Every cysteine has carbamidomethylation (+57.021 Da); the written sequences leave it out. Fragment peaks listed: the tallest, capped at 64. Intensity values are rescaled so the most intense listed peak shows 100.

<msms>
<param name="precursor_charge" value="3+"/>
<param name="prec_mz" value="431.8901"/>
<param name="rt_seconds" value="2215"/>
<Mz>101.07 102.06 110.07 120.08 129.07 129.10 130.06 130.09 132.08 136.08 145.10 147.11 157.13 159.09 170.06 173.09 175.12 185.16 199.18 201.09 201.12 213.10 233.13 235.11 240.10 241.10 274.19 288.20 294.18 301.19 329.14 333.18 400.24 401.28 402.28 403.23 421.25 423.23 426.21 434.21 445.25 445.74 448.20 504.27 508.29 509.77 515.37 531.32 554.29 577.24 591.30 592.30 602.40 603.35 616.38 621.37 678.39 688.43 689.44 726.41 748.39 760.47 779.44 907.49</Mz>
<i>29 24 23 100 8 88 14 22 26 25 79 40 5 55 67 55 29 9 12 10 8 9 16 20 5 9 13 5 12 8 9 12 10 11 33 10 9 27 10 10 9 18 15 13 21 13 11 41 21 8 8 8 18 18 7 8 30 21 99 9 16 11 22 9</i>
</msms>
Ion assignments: 147.11 = y1, 402.28 = y3, 531.32 = y4, 678.39 = y5, 779.44 = y6, 907.49 = y7, 554.29 = y9²⁺, 129.10 = y1-H2O, 130.09 = y1-NH3, 445.25 = y7-H2O²⁺, 445.74 = y7-NH3²⁺, 509.77 = y8-H2O²⁺, 426.21 = prec-NH3³⁺, 329.14 = internal-AEQ, 101.07 = imm Q, 102.06 = imm E, 120.08 = imm F, 159.09 = imm W
Best hit: WAEQTFEVRK (confidence 0.99)
Mods: none
Monoisotopic mass: 1292.6513 Da
Precursor mass error: -2.2 ppm
Explained intensity: 40%
Backbone bonds with an ion: 7 of 9
Protein match: Calnexin (100124226, A0A7M7QIR3)
Residues: 442-451

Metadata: Organism(s): Nasonia vitripennis. The proteins had been digested by trypsin. For these measurements the instrument was Q Exactive HF.